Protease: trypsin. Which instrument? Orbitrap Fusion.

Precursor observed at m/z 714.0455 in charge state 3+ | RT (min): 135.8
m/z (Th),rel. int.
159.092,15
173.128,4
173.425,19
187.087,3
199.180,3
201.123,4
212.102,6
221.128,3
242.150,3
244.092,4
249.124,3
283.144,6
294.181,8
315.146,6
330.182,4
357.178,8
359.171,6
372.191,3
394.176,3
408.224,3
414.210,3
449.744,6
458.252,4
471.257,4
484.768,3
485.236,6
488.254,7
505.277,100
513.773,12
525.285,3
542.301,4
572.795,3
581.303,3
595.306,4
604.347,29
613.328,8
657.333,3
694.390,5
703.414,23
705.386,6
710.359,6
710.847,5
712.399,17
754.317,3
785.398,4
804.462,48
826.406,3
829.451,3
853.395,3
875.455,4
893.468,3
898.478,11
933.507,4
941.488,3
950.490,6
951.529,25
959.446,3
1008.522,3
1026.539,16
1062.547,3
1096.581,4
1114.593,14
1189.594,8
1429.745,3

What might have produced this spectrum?
AGLDQKVWQYFTVVPNFK
Probability: 99%

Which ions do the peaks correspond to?
imm. W at 159.092; internal-TV-CO at 173.128; internal-TV at 201.123; internal-PN at 212.102; internal-FT-CO at 221.128; b3 at 242.150; internal-DQ at 244.092; internal-FT at 249.124; y2 at 294.181; internal-WQ at 315.146; b4 at 357.178; internal-PNF at 359.171; internal-DQK at 372.191; y3 at 408.224; b8 2+ at 449.744; internal-DQKV at 471.257; b5 at 485.236; y4-NH3 at 488.254; y4 at 505.277; b9 2+ at 513.773; b10 2+ at 595.306; y5 at 604.347; b6 at 613.328; b7-H2O at 694.390; y6 at 703.414; b12-H2O 2+ at 710.359; b12-NH3 2+ at 710.847; b7 at 712.399; y7 at 804.462; b8 at 898.478; y15-NH3 2+ at 941.488; y8 at 951.529; b9-H2O at 1008.522; b9 at 1026.539; y9-H2O at 1096.581; y9 at 1114.593; b10 at 1189.594

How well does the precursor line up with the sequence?
Computed m/z 714.0457, giving -0.3 ppm error.

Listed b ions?
b3, b4, b5, b6, b7, b8, b9 and b10.